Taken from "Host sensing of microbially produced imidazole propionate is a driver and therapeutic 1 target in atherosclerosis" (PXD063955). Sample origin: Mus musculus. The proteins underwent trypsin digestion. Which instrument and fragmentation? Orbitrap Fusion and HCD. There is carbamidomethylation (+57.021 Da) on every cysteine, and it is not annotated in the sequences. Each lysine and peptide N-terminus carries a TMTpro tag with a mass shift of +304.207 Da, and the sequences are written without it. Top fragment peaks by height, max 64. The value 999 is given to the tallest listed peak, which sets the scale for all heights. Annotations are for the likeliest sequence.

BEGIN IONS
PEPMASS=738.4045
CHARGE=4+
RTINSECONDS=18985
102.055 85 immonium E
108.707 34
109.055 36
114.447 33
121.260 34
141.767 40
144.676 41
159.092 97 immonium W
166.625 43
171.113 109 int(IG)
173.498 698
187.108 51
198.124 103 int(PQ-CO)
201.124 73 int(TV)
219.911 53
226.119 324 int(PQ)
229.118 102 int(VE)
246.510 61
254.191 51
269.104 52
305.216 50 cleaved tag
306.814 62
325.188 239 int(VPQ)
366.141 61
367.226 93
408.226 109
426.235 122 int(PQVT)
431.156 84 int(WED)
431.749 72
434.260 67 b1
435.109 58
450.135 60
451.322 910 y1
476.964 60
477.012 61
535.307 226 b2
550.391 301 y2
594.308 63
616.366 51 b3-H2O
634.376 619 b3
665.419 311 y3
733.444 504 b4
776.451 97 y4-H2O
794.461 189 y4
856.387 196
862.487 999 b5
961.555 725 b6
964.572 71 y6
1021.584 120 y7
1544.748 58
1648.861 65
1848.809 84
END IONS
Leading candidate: ETVVEVPQVTWEDIGGLEDVK, firm, 99%
Chemical formula: C120[13C]14H214N26[15N]4O43 | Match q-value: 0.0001 | From protein: Transitional endoplasmic reticulum ATPase (Vcp, Q01853) | Residues whose order the peaks leave open: P7-I14, G16-L17